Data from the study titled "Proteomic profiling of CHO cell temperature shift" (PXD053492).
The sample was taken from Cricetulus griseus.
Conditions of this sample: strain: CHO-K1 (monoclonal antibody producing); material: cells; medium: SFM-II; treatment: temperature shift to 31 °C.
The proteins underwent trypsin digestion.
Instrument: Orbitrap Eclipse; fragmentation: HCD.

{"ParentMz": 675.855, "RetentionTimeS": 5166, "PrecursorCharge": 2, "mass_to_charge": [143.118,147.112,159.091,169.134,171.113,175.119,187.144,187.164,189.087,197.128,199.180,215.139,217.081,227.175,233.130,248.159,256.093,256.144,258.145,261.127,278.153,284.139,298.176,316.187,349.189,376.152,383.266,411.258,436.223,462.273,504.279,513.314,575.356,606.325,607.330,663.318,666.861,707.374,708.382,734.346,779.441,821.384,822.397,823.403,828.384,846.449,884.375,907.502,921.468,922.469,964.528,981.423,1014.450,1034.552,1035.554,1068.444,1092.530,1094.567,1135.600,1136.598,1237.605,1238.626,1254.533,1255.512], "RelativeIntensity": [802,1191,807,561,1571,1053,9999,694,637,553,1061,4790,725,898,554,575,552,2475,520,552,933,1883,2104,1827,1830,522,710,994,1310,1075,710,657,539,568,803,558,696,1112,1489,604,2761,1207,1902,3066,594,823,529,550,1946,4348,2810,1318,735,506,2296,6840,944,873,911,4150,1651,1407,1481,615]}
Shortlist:
- IGSEGQGFLIAMK, 0.99
Modifications: none
Molecular formula: C60H99N15O18S
Bonds covered: 10 of 12
Order not shown by the fragments: I1-G2, G7-F8
Labelled peaks: 147.112: y1, 278.153: y2, 349.189: y3, 462.273: y4, 575.356: y5, 779.441: y7, 907.502: y8, 964.528: y9, 171.113: b2, 258.145: b3, 261.127: y2-NH3, 143.118: a2